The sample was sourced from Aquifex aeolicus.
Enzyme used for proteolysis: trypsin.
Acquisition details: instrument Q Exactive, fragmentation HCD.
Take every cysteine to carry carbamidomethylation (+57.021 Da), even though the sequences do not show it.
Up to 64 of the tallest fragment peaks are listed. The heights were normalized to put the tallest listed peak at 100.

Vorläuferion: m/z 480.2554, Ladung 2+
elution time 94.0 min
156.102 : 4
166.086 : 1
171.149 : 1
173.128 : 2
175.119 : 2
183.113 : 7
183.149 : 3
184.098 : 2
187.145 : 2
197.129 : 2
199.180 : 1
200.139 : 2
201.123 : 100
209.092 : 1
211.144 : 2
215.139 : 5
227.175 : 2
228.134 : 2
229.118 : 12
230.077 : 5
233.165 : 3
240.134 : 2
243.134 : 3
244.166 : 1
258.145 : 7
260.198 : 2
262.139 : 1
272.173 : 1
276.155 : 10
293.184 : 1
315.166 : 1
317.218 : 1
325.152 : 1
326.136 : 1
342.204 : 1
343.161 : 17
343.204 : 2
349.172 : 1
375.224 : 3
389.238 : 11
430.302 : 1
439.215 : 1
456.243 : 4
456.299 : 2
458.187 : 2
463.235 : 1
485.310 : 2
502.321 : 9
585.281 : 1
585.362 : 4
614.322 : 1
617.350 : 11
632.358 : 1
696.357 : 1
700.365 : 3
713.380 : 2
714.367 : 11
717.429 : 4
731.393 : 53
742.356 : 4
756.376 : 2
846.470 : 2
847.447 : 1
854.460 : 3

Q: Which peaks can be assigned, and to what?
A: y3 +VSA (276.155); y4 +V (375.224); y6 +LE (617.350); y7 +N (731.393); b2 +EV (229.118); b3 +N (343.161); b4 +L (456.243); b5 +E (585.281); y3-H2O (258.145); y7-H2O (713.380); y7-NH3 (714.367); b3-H2O (325.152); b3-NH3 (326.136); b4-NH3 (439.215); a2 (201.123); a3 (315.166); int(NL-CO) (200.139); int(LE-CO) (215.139); int(NL) (228.134); int(LE) (243.134); int(LEV) (342.204)

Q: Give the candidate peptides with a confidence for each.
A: EVNLEVVSA, fairly confident

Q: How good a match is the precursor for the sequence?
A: With a calculated m/z of 480.2558, the error comes to -0.9 ppm.

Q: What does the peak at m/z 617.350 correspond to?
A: The annotation at m/z 617.350 is y6, which stands for the last 6 residues (LEVVSA), charge 1+.

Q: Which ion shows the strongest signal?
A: Ion: a2. m/z: 201.123. Corresponds to the first 2 residues (EV), charge 1+, minus CO.